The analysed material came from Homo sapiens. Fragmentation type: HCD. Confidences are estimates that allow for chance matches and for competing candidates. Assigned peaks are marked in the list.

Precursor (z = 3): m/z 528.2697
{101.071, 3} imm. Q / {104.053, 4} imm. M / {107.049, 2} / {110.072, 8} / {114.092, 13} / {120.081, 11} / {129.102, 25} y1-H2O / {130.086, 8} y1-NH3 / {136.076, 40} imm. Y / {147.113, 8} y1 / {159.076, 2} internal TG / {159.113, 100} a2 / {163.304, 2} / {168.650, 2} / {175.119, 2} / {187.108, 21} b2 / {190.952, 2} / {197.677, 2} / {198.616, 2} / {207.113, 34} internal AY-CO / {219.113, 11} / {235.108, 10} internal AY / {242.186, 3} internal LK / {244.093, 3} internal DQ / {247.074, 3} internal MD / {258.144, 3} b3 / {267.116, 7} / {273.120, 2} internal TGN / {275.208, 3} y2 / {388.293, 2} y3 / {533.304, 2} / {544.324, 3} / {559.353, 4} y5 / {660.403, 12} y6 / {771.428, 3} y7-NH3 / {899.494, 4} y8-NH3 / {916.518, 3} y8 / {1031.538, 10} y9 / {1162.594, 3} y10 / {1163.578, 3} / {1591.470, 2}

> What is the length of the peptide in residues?
Peptide length = 14 residues.

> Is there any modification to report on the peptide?
No modification to report.

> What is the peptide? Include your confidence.
SVAYMDQQTGNLKK (secure)

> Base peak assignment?
What appears at m/z 159.113 is a2, namely the first 2 residues (SV), charge 1+, minus CO.

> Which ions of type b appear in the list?
b2 and b3.

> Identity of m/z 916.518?
It is y8 at m/z 916.518: the last 8 residues (QQTGNLKK), charge 1+.